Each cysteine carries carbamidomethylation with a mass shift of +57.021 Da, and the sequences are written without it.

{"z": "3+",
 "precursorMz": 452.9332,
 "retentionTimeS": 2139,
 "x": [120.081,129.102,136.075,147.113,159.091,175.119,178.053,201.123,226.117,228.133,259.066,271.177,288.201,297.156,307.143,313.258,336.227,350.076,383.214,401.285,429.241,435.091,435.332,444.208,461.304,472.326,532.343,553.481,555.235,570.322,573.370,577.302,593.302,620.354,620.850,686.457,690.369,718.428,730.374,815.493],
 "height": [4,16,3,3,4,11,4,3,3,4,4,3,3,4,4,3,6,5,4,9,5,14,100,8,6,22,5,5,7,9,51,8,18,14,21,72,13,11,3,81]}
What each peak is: 175.119 y1 | 288.201 y2 | 401.285 y3 | 472.326 y4 | 573.370 y5 | 686.457 y6 | 815.493 y7 | 228.133 b2 | 620.354 y11-H2O^2 | 620.850 y11-NH3^2 | 271.177 a3 | 444.208 internal-ADKE
Proposed peptides:
1. VQADKELTALIR | secure, 99%
PTMs: none; Molecular formula: C59H105N17O19; Precursor mass error: +0.4 ppm; Share of listed intensity explained: 52%; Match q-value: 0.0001; Neutral mass: 1355.778 Da; Stretches of unproven order: V1-Q2, A3-K5

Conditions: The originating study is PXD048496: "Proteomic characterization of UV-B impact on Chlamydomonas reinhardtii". Species of origin: Chlamydomonas reinhardtii. Recorded for this sample: material: cells, membrane-enriched pellet; treatment: UV-B; time: 16 h; medium: High Salt Medium. Protease for the digest: trypsin. Spectrometer: Q Exactive HF.